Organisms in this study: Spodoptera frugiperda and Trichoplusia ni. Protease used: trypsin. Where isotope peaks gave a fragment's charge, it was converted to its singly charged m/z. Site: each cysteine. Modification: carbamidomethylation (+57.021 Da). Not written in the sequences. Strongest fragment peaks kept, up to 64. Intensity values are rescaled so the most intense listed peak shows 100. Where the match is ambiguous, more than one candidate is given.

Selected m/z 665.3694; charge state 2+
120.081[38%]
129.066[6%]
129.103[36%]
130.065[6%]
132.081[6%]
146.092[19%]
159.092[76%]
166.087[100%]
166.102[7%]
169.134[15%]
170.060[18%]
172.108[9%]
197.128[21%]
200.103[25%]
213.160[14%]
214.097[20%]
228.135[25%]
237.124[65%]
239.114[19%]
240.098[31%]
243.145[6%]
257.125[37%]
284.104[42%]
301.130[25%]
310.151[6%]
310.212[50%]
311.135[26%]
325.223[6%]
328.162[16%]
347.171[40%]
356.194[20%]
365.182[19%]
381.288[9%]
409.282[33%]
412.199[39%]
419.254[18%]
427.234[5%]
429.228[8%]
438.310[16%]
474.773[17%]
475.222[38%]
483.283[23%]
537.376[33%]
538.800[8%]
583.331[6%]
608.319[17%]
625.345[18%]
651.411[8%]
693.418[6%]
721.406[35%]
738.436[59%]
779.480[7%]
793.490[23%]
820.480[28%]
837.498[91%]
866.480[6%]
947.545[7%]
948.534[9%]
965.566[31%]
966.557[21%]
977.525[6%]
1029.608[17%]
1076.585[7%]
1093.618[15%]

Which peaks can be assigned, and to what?
166.09,y1
237.12,y2
365.18,y3
1029.61,y9
301.13,b2
429.23,b3
625.35,b5
738.44,b6
837.50,b7
419.25,b7 2+
965.57,b8
483.28,b8 2+
1093.62,b9
347.17,y3-H2O
284.10,b2-NH3
412.20,b3-NH3
608.32,b5-NH3
721.41,b6-NH3
820.48,b7-NH3
947.55,b8-H2O
948.53,b8-NH3
474.77,b8-NH3 2+
1076.59,b9-NH3
538.80,b9-NH3 2+
169.13,int PV-CO
172.11,int QA-CO
197.13,int PV
200.10,int QA
213.16,int VL
228.14,int VQ
243.15,int NK
257.13,int QQ
310.21,int PVL
325.22,int KPV
328.16,int QQA
356.19,int VQQ
409.28,int PVLV
427.23,int VQQA
438.31,int KPVL
120.08,F immonium
159.09,W immonium

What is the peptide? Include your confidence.
1) WNKPVLVQQAF | 99%

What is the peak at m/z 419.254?
That's b7 2+ at m/z 419.254, in other words the first 7 residues (WNKPVLV), charge 2+.